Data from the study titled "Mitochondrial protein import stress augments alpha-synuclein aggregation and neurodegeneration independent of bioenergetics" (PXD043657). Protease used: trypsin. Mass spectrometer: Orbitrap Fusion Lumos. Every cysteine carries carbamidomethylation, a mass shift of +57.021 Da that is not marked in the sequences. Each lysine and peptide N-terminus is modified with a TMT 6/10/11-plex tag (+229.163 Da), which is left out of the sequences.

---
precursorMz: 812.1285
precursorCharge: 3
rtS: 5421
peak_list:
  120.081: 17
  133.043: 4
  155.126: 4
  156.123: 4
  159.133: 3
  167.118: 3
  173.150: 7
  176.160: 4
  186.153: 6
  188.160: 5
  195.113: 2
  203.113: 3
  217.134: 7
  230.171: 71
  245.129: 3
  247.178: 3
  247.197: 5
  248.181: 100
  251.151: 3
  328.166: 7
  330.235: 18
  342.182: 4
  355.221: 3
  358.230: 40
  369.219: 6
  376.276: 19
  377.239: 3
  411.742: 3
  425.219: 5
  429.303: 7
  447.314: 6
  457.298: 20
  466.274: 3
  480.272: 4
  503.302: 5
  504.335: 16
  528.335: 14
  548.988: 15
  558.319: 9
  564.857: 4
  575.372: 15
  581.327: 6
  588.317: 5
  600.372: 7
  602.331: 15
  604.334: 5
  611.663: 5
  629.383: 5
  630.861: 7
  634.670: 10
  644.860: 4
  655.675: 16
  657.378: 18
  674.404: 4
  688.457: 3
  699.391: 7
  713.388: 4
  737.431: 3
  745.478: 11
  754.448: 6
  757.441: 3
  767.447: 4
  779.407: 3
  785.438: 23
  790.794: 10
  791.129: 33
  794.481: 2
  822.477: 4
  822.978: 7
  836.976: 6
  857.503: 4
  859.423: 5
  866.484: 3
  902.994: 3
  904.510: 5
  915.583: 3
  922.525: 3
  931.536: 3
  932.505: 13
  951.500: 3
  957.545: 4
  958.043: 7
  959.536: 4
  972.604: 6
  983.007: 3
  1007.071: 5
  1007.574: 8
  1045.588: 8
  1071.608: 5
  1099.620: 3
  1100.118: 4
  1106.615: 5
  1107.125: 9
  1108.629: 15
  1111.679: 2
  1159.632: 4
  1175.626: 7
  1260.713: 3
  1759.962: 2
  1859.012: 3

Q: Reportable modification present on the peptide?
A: Yes, report oxidation on M9.

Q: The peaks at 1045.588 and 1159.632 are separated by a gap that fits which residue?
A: Subtraction gives 114.044, which matches the residue mass of asparagine (N) (114.043).

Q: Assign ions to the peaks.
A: {"376.276": "y1", "447.314": "y2", "504.335": "y3", "575.372": "y4", "688.457": "y5", "745.478": "y6", "915.583": "y8", "972.604": "y9", "564.857": "y10++", "358.230": "b1", "457.298": "b2", "528.335": "b3", "657.378": "b4", "785.438": "b5", "932.505": "b6", "1045.588": "b7", "1159.632": "b8", "1111.679": "y10-NH3", "330.235": "a1", "429.303": "a2", "629.383": "a4", "757.441": "a5", "904.510": "a6", "790.794": "precursor-CH4SO+++", "120.081": "imm. F", "230.171": "whole tag"}

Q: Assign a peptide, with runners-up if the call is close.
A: QVAEQFLNM[Oxidation]RGGLGLAGAK
Chance of being right: 99%
Other contenders: none found

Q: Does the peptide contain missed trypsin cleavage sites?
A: The peptide has 1, after R10.